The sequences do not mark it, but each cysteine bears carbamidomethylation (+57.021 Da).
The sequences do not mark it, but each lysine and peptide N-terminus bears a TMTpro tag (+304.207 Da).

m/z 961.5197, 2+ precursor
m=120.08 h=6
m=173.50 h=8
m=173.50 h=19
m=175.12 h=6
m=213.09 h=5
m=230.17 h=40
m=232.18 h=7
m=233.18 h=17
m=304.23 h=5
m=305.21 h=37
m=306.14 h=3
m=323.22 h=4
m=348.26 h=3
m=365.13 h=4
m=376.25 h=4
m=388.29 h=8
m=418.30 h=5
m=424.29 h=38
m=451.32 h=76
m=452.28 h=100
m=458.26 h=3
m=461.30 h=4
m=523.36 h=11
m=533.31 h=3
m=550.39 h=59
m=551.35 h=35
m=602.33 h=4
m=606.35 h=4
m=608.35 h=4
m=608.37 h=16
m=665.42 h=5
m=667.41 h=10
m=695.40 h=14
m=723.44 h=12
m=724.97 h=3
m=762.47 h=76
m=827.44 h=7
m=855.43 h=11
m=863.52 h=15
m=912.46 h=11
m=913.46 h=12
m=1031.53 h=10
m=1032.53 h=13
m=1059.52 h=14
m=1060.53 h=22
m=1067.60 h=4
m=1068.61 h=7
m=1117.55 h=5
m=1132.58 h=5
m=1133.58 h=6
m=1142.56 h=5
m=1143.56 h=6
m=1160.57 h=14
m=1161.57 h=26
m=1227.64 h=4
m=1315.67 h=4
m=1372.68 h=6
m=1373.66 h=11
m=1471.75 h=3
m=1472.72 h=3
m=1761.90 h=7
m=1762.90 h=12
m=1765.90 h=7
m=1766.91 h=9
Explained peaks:
| m/z | ion |
|---|---|
| 451.32 | y1 |
| 550.39 | y2 |
| 665.42 | y3 |
| 762.47 | y4 |
| 863.52 | y5 |
| 1067.60 | y7 |
| 1227.64 | y8 |
| 452.28 | b1 |
| 551.35 | b2 |
| 608.37 | b3 |
| 695.40 | b4 |
| 855.43 | b5 |
| 912.46 | b6 |
| 1059.52 | b7 |
| 1160.57 | b8 |
| 1142.56 | b8-H2O |
| 424.29 | a1 |
| 523.36 | a2 |
| 667.41 | a4 |
| 827.44 | a5 |
| 1031.53 | a7 |
| 1132.58 | a8 |
| 213.09 | internal PD |
| 306.14 | internal GFT |
| 365.13 | internal CGF |
| 120.08 | imm(F) |
| 305.21 | tag ion |
| 913.46 | b6 iso1 |
| 1032.53 | a7 iso1 |
| 1133.58 | a8 iso1 |
| 1143.56 | b8-H2O iso1 |
Possible sequences:
1. FVGSCGFTPDVK 0.99
Modifications: only the fixed ones; Molecular formula: C75[13C]14H138N16[15N]4O24S; Calculated mass: 1921.0265 Da; Precursor error: -0.8 ppm; Share of listed intensity explained: 69%; Bonds covered: 11 of 11; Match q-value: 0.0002; Order not shown by the fragments: none

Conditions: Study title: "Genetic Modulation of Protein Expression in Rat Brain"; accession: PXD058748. The sample originates from Rattus norvegicus. Proteins were digested with trypsin. The fragmentation method was HCD, and the measurements were made on Orbitrap Fusion.